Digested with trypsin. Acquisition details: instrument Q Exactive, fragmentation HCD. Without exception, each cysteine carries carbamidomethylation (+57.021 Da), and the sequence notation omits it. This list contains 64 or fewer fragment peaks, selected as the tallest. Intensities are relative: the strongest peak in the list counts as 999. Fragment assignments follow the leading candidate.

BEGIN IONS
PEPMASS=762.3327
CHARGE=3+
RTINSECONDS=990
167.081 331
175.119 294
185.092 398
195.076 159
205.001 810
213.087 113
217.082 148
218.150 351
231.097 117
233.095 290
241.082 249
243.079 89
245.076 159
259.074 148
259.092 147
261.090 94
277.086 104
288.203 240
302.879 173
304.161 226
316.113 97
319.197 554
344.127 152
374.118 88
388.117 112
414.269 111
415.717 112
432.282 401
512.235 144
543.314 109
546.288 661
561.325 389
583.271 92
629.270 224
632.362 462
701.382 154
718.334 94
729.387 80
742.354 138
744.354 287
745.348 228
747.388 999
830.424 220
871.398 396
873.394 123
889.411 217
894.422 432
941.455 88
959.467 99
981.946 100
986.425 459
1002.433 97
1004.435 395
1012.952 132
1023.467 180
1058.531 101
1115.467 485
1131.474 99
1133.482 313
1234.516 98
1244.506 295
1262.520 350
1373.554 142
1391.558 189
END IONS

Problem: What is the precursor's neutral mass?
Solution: The m/z less the proton mass (1.00728), all multiplied by 3, is 2283.976 Da.

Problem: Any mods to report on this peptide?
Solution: Yes, the following: oxidation on M12 and deamidation on N13.

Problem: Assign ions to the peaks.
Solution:
218.150 → y2+ +AK
319.197 → y3+ +T
432.282 → y4+ +L
561.325 → y5+ +E
632.362 → y6+ +A
747.388 → y7+ +N[+0.9840]
894.422 → y8+ +M[+15.9949]
1023.467 → y9+ +E
512.235 → y9++
1012.952 → y17++
261.090 → b2+ +EM
889.411 → b7+
1004.435 → b8+ +D
1133.482 → b9+ +E
1262.520 → b10+ +E
1391.558 → b11+ +E
414.269 → y4-H2O+
543.314 → y5-H2O+
830.424 → y8-CH4SO+
959.467 → y9-CH4SO+
243.079 → b2-H2O+
344.127 → b3-H2O+
629.270 → b5-H2O+
742.354 → b6-H2O+
871.398 → b7-H2O+
986.425 → b8-H2O+
1115.467 → b9-H2O+
1244.506 → b10-H2O+
1373.554 → b11-H2O+
233.095 → a2+
213.087 → internal TE-H2O
217.082 → internal ED-CO
231.097 → internal TE
241.082 → internal EE-H2O
245.076 → internal ED
259.074 → internal EM[+15.9949]-H2O
259.092 → internal EE
277.086 → internal EM[+15.9949]
316.113 → internal N[+0.9840]AE
374.118 → internal EDE

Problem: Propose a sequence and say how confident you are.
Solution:
  EMTERLEDEEEM[+15.9949]N[+0.9840]AELTAK (prob. 99%)

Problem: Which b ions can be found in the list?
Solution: b2, b7, b8, b9, b10 and b11.

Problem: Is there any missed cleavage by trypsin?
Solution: Missed sites: 1, after R5.

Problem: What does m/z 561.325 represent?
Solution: The peak at m/z 561.325 comes from y5+, that is, the last 5 residues (ELTAK), charge 1+.

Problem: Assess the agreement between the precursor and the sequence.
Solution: theoretical_mz=762.3314; error=+1.7 ppm.